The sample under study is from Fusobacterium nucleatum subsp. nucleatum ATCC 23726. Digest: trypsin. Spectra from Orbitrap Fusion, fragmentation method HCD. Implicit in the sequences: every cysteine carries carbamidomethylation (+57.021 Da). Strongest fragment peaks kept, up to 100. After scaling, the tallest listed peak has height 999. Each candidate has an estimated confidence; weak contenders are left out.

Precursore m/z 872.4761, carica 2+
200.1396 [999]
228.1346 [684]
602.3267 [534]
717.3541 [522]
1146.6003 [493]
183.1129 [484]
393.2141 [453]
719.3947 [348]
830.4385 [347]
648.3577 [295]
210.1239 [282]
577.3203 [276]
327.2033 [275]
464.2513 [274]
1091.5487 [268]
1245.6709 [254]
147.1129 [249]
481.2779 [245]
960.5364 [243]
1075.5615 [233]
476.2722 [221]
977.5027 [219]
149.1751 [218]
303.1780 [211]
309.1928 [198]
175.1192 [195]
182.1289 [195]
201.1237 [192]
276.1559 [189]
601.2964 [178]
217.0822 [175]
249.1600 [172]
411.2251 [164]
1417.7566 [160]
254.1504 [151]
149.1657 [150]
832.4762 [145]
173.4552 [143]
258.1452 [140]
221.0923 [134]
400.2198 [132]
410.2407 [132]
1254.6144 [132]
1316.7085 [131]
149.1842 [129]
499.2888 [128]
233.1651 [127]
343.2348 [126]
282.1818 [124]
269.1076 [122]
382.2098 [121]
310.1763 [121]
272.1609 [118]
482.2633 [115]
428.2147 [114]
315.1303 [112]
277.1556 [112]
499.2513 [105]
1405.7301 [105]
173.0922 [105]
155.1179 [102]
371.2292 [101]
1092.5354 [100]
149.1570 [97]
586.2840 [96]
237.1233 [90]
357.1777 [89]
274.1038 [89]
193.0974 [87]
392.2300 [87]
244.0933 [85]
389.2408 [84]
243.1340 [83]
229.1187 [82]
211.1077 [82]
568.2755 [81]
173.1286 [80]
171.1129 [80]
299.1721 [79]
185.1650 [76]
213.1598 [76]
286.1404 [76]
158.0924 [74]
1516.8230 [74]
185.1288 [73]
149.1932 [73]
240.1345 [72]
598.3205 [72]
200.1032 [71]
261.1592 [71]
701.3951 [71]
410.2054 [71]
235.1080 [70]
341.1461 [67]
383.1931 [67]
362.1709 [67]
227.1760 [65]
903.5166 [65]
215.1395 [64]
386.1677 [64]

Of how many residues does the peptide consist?
Residues: 18.

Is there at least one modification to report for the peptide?
No, there is none to report.

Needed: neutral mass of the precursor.
M = (m/z − 1.00728) × 2 = 1742.938 Da.

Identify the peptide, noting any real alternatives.
QVVTAVADGAIAATSIEK
Probability correct: 99%

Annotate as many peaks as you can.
[(147.11, "y1"), (171.11, "internal AV"), (173.09, "internal TA"), (173.13, "internal VT-CO"), (183.11, "internal VT-H2O"), (185.13, "internal AI"), (200.14, "a2"), (201.12, "internal VT"), (210.12, "b2-H2O"), (211.11, "b2-NH3"), (215.14, "internal IE-CO"), (228.13, "b2"), (243.13, "internal IE"), (244.09, "internal ADG"), (254.15, "internal VTA-H2O"), (258.15, "y2-H2O"), (272.16, "internal VTA"), (276.16, "y2"), (286.14, "internal VAD"), (309.19, "b3-H2O"), (310.18, "b3-NH3"), (315.13, "internal ADGA"), (327.20, "b3"), (357.18, "internal AVAD"), (371.23, "y3-H2O"), (389.24, "y3"), (410.24, "b4-H2O"), (411.23, "b4-NH3"), (476.27, "y4"), (481.28, "b5-H2O"), (482.26, "b5-NH3"), (499.29, "b5"), (577.32, "y5"), (648.36, "y6"), (719.39, "y7"), (832.48, "y8"), (903.52, "y9"), (960.54, "y10"), (1075.56, "y11"), (1146.60, "y12"), (1245.67, "y13"), (1316.71, "y14"), (1417.76, "y15"), (1516.82, "y16")]